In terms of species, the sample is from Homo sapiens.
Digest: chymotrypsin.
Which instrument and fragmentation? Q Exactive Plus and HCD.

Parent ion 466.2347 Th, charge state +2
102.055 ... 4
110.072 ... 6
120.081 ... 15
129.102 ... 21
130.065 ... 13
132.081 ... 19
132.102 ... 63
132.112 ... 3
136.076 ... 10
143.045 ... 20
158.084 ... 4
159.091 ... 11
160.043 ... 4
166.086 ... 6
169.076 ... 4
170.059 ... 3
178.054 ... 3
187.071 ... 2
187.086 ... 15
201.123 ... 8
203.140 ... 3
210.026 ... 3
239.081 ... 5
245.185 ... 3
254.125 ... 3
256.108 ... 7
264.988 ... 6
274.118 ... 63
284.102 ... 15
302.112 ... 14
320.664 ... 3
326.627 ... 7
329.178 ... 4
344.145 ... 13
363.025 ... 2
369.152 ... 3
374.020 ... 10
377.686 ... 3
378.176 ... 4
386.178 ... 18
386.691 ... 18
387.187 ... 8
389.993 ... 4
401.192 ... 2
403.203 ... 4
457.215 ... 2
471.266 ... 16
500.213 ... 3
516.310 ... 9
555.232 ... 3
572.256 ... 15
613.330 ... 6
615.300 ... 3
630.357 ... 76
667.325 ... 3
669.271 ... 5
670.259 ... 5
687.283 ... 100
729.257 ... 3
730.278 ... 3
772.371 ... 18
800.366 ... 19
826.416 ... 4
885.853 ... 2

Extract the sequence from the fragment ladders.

The precursor ion at m/z 466.2347 carries charge 2+, so its neutral mass is 930.455 Da.

With water plus a proton (19.018) as the starting point, the y ladder from the C-terminus reads:
y1 132.102: +113.084 = L/I
y2 245.185: +113.083 = L/I
y4 516.310: +271.125 = possibly D + R
y5 630.357: +114.047 = N
Between the last y ion and the whole peptide (MH+): 301.11 = possibly D + W

The b series goes from the N-terminus, and its starting value is a proton (1.007):
b2 302.112: +301.105 = possibly D + W
b4 572.256: +270.144 = possibly N + R
b5 687.283: +115.027 = D
b6 800.366: +113.083 = L/I
From the final b ion to the full peptide (MH+, water subtracted): 113.09 = L/I

Between the cleavages of b 572.256 and y 516.310, by the precursor mass: 156.10 = R

From these steps alone: {301.105}NRDLL. Leu and Ile weigh the same, so both are written L.

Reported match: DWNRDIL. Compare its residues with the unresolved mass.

DW weighs 301.106, for the gap of 301.105.
Peptide mass: 930.456 Da (calculated).

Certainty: strong
Fragment ions:
b5 687.283
y5 630.357
y1 132.102
a2 274.118
b6 800.366
internal-NRD 386.178
a6 772.371
b2-H2O 284.102
b4 572.256
b2 302.112
b5^2 344.145
immonium W 159.091
y4 516.310
y5-NH3 613.330
b5-H2O 669.271
b5-NH3 670.259
y2 245.185
b4-NH3 555.232